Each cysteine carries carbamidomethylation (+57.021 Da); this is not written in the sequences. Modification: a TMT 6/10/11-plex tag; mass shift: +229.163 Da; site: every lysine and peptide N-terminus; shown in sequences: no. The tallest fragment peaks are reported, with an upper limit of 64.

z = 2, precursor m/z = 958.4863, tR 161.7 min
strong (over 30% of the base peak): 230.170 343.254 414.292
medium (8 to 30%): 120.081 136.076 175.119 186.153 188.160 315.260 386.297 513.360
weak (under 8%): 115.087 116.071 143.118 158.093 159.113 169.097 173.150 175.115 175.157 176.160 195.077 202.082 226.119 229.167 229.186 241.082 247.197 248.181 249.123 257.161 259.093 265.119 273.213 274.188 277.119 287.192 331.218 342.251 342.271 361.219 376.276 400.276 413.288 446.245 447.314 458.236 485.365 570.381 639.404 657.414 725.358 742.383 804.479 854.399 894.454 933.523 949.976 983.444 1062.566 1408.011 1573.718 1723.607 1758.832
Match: LAVGSFEEEYSNSVR, 0.99
PTMs: only the fixed ones; Calculated monoisotopic mass: 1914.9526 Da; Error: +2.8 ppm; Share of listed intensity explained: 78%; Source protein: Uncharacterized protein (EHUX00137_LOCUS34297, R1DBQ2); Protein positions: 42-56; Species: Emiliania huxleyi; Measured neutral mass: 1914.958 Da; Stretches of unproven order: Y10-N12
Annotation: 175.119 y1 +R | 274.188 y2 +V | 361.219 y3 +S | 725.358 y6 +YSN | 854.399 y7 +E | 983.444 y8 +E | 1573.718 y14 | 343.254 b1 +L | 414.292 b2 +A | 513.360 b3 +V | 570.381 b4 +G | 657.414 b5 +S | 804.479 b6 +F | 933.523 b7 +E | 1062.566 b8 +E | 158.093 y1-NH3 | 257.161 y2-NH3 | 458.236 y4-NH3 | 639.404 b5-H2O | 315.260 a1 | 386.297 a2 | 485.365 a3 | 949.976 parent-NH3²⁺ | 202.082 internal SN | 241.082 internal EE-H2O | 249.123 internal FE-CO | 259.093 internal EE | 277.119 internal FE | 120.081 imm F | 136.076 imm Y | 230.170 whole tag

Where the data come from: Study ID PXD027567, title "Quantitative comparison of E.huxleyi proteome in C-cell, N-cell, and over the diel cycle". The sample material stems from Emiliania huxleyi. The peptides result from digestion with trypsin. Instrument: Q Exactive HF, HCD.